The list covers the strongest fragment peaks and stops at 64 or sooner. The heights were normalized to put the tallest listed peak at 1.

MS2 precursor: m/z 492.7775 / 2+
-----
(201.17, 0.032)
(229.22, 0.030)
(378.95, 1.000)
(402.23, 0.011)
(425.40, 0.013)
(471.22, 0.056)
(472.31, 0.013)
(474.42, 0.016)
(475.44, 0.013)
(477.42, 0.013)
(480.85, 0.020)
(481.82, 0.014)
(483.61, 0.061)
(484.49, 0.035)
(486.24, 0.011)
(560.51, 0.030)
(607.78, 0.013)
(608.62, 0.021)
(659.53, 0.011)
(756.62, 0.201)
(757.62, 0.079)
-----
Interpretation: DIPVASLNR [99%]
Molecular formula: C42H73N13O14
Error: +0.5 ppm
Bond coverage: 2 of 8
Assigned peaks:
ion	m/z
y_5	560.51
y_7	756.62
y_7²⁺	378.95
b_2	229.22
b_4	425.40
a_2	201.17
y_7 iso1	757.62

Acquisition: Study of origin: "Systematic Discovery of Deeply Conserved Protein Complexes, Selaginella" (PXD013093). The sample is from Selaginella moellendorffii. For digestion, trypsin was used. Measured on Orbitrap Fusion Lumos. Fragment m/z values are accurate only to about 0.5.